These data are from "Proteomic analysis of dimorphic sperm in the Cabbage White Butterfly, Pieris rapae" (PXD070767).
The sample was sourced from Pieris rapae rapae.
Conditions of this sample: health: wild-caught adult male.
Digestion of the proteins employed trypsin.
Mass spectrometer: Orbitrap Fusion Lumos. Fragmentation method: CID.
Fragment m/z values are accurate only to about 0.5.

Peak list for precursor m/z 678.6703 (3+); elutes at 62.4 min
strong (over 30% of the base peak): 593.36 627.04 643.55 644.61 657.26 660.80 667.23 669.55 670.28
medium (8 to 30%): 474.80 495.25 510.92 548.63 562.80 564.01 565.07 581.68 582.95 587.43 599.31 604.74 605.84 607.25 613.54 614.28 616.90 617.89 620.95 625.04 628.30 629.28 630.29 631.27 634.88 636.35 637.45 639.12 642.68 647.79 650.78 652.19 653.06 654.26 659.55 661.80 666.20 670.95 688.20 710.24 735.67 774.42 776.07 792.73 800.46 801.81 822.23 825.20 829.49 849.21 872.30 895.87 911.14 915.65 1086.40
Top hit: LHPM(ox)SQFSAAVTALNSESK (0.75) or other (0.25)
Measured neutral mass: 2032.989 Da
Fragment ions: 643.55 b12(2+), 593.36 b11(2+), 670.28 b13-H2O(2+), 1086.40 b10, 495.25 b4, 710.24 b6, 474.80 y9(2+)